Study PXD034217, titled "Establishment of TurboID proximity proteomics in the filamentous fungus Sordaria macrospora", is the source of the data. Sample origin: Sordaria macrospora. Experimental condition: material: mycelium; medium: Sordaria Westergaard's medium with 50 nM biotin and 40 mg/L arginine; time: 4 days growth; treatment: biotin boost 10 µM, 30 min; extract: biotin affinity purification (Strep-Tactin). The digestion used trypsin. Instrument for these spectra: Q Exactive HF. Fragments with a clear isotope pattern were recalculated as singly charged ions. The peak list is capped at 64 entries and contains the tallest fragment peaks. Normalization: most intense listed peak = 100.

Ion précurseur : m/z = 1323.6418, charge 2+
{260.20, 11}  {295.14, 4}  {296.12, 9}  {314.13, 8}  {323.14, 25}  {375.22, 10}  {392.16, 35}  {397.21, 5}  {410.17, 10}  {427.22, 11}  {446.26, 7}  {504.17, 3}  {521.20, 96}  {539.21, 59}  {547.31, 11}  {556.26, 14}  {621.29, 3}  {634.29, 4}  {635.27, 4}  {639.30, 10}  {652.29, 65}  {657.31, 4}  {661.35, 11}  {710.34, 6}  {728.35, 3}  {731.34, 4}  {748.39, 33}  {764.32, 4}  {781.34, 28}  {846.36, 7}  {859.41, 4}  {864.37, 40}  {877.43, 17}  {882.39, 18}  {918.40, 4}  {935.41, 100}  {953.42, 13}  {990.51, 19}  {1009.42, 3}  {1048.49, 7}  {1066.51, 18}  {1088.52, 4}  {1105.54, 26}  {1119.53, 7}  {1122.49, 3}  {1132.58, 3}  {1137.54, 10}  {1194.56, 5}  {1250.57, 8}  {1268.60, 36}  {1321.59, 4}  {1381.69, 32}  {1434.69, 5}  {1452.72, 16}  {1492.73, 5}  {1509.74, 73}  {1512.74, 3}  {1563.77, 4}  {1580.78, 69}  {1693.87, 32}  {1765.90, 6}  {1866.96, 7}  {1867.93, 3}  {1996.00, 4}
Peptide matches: {"[-17.0265]-QNPSELETAIAGALYDLESNTADLK": "99%"}
Mods: cyclisation to pyroglutamate on the N-terminus | Share of listed intensity explained: 91% | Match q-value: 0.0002 | Protein: 40S ribosomal protein S7 (SMACR_06672, A0A8S8ZP33) | Location: 17-41 | Organism: Sordaria macrospora | Neutral mass: 2645.269 Da | Residues the ladder does not order: Q1-P3, L24-K25
Interpreted peaks: 260.20 = y2, 295.14 = a3, 296.12 = int PSE-H2O, 314.13 = int PSE, 323.14 = b3, 375.22 = y3, 392.16 = b4-H2O, 410.17 = b4, 427.22 = int PSEL, 446.26 = y4, 521.20 = b5-H2O, 539.21 = b5, 547.31 = y5, 556.26 = int PSELE, 634.29 = b6-H2O, 652.29 = b6, 657.31 = int PSELET, 661.35 = y6, 748.39 = y7, 781.34 = b7, 859.41 = y8-H2O, 864.37 = b8-H2O, 877.43 = y8, 882.39 = b8, 935.41 = b9-H2O, 953.42 = b9, 990.51 = y9, 1048.49 = b10-H2O, 1066.51 = b10, 1088.52 = y10-NH3, 1105.54 = y10, 1119.53 = b11-H2O, 1137.54 = b11, 1194.56 = b12, 1268.60 = y11, 1381.69 = y12, 1452.72 = y13, 1492.73 = y14-NH3, 1509.74 = y14, 1563.77 = y15-NH3, 1580.78 = y15, 1693.87 = y16